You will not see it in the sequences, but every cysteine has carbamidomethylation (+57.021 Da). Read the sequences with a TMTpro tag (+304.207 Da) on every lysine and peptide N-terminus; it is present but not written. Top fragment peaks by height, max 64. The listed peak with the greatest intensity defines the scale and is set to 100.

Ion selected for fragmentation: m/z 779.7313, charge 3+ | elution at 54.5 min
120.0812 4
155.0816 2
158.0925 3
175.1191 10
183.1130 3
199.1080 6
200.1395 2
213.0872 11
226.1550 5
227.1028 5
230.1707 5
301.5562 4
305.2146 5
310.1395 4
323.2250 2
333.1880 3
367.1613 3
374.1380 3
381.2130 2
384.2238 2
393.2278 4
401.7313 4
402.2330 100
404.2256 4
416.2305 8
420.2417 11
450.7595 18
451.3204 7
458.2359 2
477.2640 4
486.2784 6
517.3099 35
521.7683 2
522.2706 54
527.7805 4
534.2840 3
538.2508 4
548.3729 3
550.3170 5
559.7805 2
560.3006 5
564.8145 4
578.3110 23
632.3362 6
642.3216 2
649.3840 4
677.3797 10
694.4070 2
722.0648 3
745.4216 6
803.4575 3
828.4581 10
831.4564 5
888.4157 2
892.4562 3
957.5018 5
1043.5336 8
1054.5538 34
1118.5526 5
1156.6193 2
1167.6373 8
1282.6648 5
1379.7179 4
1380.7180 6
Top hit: NGTVM[+15.9949]APDLPEM[+15.9949]LDLAGTR (confidence 90%)
Modified residues: oxidation on M5 and oxidation on M12
Formula: C92[13C]7H166N24[15N]2O34S2
Calculated mass: 2336.1677 Da
Precursor mass error: +1.9 ppm
Explained intensity: 31%
From protein: Microtubule-associated protein 2 (Map2, P15146)
Taxon: Rattus norvegicus
Neutral mass: 2336.172 Da
Residues whose order the peaks leave open: N1-L9, P10-E11, G17-T18
Assigned peaks:
- y1, 175.1191
- y3, 333.1880
- y4, 404.2256
- y5, 517.3099
- y6, 632.3362
- y7, 745.4216
- y8, 892.4562
- y10, 1118.5526
- y10++, 559.7805
- y1-NH3, 158.0925
- y8-CH4SO, 828.4581
- y9-CH4SO, 957.5018
- y10-CH4SO, 1054.5538
- y10-CH4SO++, 527.7805
- y11-CH4SO, 1167.6373
- y12-CH4SO, 1282.6648
- y13-CH4SO, 1379.7179
- b3-NH3, 560.3006
- tag ion, 305.2146
- y13-CH4SO iso1, 1380.7180

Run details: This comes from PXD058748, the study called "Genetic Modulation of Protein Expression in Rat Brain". This sample is of Rattus norvegicus origin. Sample details: material: whole brain. The proteins were cleaved with trypsin. The mass spectrometer used was Orbitrap Fusion, with HCD as the fragmentation method.